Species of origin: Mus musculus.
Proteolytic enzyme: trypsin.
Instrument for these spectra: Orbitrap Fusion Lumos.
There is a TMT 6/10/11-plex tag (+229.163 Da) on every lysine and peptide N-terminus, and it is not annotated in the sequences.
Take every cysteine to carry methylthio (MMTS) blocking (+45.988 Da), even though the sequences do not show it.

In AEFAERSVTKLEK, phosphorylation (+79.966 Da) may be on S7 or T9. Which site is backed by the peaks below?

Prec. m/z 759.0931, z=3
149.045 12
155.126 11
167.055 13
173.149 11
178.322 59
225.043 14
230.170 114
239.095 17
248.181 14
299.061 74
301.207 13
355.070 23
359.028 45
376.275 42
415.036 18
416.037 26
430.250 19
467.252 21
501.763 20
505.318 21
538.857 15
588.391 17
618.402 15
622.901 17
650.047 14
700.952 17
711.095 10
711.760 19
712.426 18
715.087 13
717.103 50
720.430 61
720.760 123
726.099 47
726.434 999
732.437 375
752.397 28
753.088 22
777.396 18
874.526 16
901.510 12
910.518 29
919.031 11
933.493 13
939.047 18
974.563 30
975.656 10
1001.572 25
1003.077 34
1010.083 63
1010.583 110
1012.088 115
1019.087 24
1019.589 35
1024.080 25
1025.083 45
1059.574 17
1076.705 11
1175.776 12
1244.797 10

The assignment to S7 agrees with y5(2+) at 538.857, y6(2+) at 588.391 and y6 at 1175.776, while the assignment to T9 does not. So it is S7: AEFAERS(+79.97)VTKLEK.

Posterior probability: 0.99
Ions assigned:
y1 376.275
y2 505.318
y3 618.402
y4 975.656
y5 1076.705
y5(2+) 538.857
y6 1175.776
y6(2+) 588.391
b1 301.207
b2 430.250
b5 777.396
b6 933.493
b6(2+) 467.252
y7-98 1244.797
y7-98(2+) 622.901
y8-98(2+) 700.952
y11-98(2+) 874.526
y12-98(2+) 939.047
b7-98(2+) 501.763
b12-98(2+) 901.510
precursor-98(3+) 726.434
precursor-18(3+) 753.088
cleaved tag 230.170